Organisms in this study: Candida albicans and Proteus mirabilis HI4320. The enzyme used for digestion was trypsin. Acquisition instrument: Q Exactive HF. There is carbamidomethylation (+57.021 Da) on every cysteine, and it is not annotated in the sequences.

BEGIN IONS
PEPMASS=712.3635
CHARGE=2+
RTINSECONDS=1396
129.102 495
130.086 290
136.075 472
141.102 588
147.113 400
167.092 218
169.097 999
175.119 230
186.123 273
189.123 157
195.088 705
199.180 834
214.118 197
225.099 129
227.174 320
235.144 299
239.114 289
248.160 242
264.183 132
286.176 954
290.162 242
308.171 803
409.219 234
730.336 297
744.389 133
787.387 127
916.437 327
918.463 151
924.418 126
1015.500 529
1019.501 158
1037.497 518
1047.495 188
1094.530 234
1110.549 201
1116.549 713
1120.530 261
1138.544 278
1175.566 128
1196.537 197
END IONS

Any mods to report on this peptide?
No reportable modification.

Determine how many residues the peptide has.
It contains 13 residues.

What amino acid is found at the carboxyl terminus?
Valine, written V.

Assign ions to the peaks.
189.123 is y2 | 286.176 is y3 | 787.387 is y7 | 916.437 is y8 | 1015.500 is y9 | 1116.549 is y10 | 308.171 is b3 | 409.219 is b4 | 1037.497 is b9 | 1138.544 is b10 | 290.162 is b3-H2O | 1120.530 is b10-H2O | 1110.549 is a10

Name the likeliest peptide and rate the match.
IGHTVEREDTPAV 0.99

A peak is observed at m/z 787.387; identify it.
That peak, m/z 787.387, is y7: the last 7 residues (REDTPAV), charge 1+.

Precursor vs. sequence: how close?
The calculated m/z equals 712.3624; accordingly, the error equals +1.5 ppm.

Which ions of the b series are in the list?
b3, b4, b9 and b10.

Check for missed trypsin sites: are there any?
1 skipped, after R7.